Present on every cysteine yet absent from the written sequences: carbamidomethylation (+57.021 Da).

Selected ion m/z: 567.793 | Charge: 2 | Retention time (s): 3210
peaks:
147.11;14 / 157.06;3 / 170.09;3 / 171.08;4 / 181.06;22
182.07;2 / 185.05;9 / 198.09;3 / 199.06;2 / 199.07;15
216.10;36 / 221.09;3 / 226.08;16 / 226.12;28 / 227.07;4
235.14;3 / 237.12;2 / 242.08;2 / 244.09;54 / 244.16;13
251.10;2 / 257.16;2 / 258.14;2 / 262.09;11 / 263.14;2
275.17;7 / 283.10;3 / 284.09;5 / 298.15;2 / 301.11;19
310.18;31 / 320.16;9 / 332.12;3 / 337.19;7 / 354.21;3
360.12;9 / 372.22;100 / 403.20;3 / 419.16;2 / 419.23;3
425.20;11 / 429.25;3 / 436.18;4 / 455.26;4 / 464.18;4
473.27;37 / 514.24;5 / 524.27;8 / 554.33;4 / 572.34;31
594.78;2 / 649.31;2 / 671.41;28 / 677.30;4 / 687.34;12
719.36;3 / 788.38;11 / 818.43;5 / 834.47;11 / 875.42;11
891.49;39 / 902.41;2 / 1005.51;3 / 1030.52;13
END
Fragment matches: 147.11 -> y1, 216.10 -> a2, 221.09 -> GY internal, 226.08 -> b2-H2O, 226.12 -> PQ internal, 227.07 -> b2-NH3, 235.14 -> YV-CO internal, 244.09 -> b2, 258.14 -> y2-NH3, 263.14 -> YV internal, 275.17 -> y2, 283.10 -> b3-H2O, 284.09 -> b3-NH3, 301.11 -> b3, 320.16 -> GYV internal, 354.21 -> y3-H2O, 372.22 -> y3, 419.23 -> GYVV internal, 436.18 -> a4, 455.26 -> y4-H2O, 464.18 -> b4, 473.27 -> y4, 554.33 -> y5-H2O, 572.34 -> y5, 671.41 -> y6, 834.47 -> y7, 891.49 -> y8
Peptide call: NEGYVVTPQK, 0.99
Modified residues: none; Elemental formula: C50H79N13O17; Bond coverage: 8 of 9; From protein: Lon protease (lon, Q6MH16); Organism: Bdellovibrio bacteriovorus

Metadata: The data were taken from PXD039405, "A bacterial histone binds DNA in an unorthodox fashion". Experimental condition: organism: Bdellovibrio bacteriovorus; material: cells; extract: whole cell extract; method: Q Exactive, HCD, 120 min gradient. For digestion, trypsin was used. Fragmentation = HCD.